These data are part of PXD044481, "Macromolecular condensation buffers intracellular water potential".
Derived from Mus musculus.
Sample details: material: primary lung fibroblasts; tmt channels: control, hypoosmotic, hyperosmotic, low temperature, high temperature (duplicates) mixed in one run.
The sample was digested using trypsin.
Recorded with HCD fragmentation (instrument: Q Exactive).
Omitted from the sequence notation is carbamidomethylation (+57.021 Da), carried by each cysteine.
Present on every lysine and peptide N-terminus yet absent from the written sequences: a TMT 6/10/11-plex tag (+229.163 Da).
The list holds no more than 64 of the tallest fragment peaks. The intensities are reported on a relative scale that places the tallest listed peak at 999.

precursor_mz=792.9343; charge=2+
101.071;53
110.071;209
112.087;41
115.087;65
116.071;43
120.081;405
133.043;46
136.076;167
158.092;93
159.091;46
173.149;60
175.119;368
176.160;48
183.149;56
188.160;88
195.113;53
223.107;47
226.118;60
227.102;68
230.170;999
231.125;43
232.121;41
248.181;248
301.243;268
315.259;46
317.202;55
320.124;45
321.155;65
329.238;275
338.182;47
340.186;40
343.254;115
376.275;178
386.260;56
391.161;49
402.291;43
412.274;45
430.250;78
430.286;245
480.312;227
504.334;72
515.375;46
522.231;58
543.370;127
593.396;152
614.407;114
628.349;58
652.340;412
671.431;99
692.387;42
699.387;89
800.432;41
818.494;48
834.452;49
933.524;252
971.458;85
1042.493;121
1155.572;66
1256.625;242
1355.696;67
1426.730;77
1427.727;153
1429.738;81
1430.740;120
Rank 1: VTIAGFDLNSYR (secure)
Calculated monoisotopic mass: 1583.8510 Da
Mass error: +1.9 ppm
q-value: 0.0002
Species: Mus musculus
Observed mass: 1583.854 Da
Order not shown by the fragments: L8-S10
Peaks accounted for: 175.119 -> y1+, 338.182 -> y2+, 652.340 -> y5+, 971.458 -> y8+, 1042.493 -> y9+, 1155.572 -> y10+, 1256.625 -> y11+, 329.238 -> b1+, 430.286 -> b2+, 543.370 -> b3+, 614.407 -> b4+, 671.431 -> b5+, 818.494 -> b6+, 933.524 -> b7+, 158.092 -> y1-NH3+, 321.155 -> y2-NH3+, 522.231 -> y4-NH3+, 412.274 -> b2-H2O+, 301.243 -> a1+, 402.291 -> a2+, 515.375 -> a3+, 320.124 -> internal GFD, 391.161 -> internal AGFD, 112.087 -> immonium R-NH3, 120.081 -> immonium F, 136.076 -> immonium Y, 230.170 -> tag ion